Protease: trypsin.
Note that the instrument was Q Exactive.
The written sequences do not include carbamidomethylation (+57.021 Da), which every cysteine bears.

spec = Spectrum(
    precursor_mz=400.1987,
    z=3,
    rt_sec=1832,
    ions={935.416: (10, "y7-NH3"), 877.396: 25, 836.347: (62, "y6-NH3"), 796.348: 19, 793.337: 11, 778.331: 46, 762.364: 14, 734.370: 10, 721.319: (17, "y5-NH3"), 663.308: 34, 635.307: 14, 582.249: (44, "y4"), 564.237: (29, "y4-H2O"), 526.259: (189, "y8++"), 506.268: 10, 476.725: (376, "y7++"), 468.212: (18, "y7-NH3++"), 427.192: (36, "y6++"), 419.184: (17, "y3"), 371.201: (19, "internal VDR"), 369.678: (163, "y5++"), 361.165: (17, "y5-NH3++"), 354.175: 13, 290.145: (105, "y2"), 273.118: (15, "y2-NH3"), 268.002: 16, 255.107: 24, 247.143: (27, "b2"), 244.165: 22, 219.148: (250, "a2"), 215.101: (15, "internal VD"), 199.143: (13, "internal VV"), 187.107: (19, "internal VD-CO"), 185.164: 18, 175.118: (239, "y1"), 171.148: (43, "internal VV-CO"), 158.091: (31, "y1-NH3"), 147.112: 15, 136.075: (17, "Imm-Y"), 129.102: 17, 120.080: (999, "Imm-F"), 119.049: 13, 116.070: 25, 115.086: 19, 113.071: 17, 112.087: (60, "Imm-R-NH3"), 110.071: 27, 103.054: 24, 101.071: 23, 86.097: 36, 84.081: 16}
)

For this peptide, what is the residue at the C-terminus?
Arginine, i.e. R.

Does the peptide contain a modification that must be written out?
No reportable modification.

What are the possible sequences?
FVVDRYEDR (confidence 0.99)

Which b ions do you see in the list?
b2.